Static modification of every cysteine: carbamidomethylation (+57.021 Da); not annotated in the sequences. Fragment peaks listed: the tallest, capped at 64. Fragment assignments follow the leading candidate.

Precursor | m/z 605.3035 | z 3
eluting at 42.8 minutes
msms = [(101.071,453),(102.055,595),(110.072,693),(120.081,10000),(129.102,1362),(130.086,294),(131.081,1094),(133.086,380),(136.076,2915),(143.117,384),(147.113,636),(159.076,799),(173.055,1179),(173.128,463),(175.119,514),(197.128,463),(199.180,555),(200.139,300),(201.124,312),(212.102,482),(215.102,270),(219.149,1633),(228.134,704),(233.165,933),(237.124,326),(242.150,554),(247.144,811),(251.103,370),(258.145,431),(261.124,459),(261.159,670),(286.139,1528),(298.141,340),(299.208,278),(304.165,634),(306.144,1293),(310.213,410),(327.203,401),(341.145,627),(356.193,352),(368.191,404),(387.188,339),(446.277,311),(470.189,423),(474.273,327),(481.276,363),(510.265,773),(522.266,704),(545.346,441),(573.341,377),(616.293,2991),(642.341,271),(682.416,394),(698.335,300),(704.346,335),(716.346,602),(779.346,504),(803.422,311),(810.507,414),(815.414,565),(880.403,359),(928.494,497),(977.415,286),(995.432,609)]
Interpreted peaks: y1 +K (147.113) | y5 (616.293) | y7 +TY (880.403) | y8 +D (995.432) | b2 +FV (247.144) | b3 +G (304.165) | b5 +LG (474.273) | b6 +V (573.341) | y1-H2O (129.102) | y1-NH3 (130.086) | y2-H2O (258.145) | y3-H2O (387.188) | y8-H2O (977.415) | a2 (219.149) | a5 (446.277) | a6 (545.346) | internal PN (212.102) | internal VD (215.102) | internal GLG (228.134) | internal YP (261.124) | internal VGLG (327.203) | internal PNE (341.145) | internal PNEE (470.189) | imm. E (102.055) | imm. F (120.081) | imm. Y (136.076)
Likeliest peptide: FVGLGVFVDTYPNEEK, 99%
Formula: C85H124N18O26 | Mass error: -2.6 ppm | Intensity explained: 58% | Order not shown by the fragments: F1-V2, L4-G5, F7-V8, T10-Y11, P12-E15

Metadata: Sample origin: Homo sapiens. Recorded for this sample: run type: fraction series; strain: MHCC97H; material: cells; health: hepatocellular carcinoma; method: Q Exactive, data-dependent LC-MS/MS. Note that fragmentation was by HCD.